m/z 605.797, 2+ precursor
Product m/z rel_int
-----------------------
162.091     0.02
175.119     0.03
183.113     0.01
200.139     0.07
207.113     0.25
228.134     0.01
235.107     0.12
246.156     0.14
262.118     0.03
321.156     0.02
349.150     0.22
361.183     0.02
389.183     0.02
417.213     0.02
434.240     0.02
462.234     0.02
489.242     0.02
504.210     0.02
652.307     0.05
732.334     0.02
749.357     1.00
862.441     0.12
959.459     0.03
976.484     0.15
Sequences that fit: {"SFNLPYQDAR": "99%"}
PTMs: none | Elemental formula: C54H79N15O17 | Monoisotopic mass: 1209.5778 Da | Matched intensity: 98% | Backbone bonds with an ion: 8 of 9 | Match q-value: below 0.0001 | Species: Mus musculus | Stretches of unproven order: S1-F2
Fragment matches:
175.119	y1
200.139	NL-CO internal
207.113	a2
228.134	NL internal
235.107	b2
246.156	y2
262.118	FN internal
321.156	a3
349.150	b3
361.183	y3
389.183	PYQ internal
434.240	a4
462.234	b4
489.242	y4
504.210	PYQD internal
652.307	y5
732.334	y6-NH3
749.357	y6
862.441	y7
959.459	y8-NH3
976.484	y8

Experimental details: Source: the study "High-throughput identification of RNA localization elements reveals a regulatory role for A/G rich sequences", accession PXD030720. The sample comes from Mus musculus. The sample: material: RNA pull-down eluate from differentiated neuronal cell lysate; extract: desthiobiotinylated RNA affinity purification. The protease here was trypsin. Instrument used: Q Exactive HF. Note that fragments of known charge are reported as if singly charged.